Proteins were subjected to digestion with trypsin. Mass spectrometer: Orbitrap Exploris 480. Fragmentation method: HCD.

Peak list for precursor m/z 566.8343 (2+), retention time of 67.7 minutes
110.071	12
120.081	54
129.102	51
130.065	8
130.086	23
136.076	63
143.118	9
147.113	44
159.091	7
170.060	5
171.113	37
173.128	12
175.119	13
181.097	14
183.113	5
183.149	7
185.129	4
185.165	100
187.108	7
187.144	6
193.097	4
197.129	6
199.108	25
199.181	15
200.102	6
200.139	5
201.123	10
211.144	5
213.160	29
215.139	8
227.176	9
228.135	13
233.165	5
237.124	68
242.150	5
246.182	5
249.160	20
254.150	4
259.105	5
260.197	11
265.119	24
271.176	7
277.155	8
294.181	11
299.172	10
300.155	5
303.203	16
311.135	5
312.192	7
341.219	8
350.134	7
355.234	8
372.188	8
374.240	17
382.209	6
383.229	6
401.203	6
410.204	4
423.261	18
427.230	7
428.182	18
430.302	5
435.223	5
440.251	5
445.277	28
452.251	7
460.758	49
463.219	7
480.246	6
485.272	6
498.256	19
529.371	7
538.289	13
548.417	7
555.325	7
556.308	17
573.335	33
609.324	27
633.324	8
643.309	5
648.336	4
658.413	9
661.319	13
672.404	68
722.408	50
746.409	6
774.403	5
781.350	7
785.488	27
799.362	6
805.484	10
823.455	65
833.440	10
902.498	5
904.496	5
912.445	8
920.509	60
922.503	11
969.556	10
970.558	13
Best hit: VLPTLADYLK
Match confidence: 99%
Modified residues: none | Theoretical neutral mass: 1131.6540 Da | Share of listed intensity explained: 43% | Bonds covered: 8 of 9 | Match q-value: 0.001 | Neutral mass: 1131.654 Da
Annotation: y1-H2O = 129.102 | y1-NH3 = 130.086 | Y immonium = 136.076 | y1 = 147.113 | a2 = 185.165 | b2 = 213.160 | y2 = 260.197 | internal-LPT-H2O = 294.181 | internal-LAD = 300.155 | internal-LPT = 312.192 | internal-ADY = 350.134 | internal-PTLA = 383.229 | internal-TLAD = 401.203 | y3 = 423.261 | y8++ = 460.758 | internal-LADY = 463.219 | internal-PTLAD = 498.256 | y4 = 538.289 | y5 = 609.324 | internal-PTLADY = 661.319 | y6 = 722.408 | y7 = 823.455 | y8-H2O = 902.498 | y8 = 920.509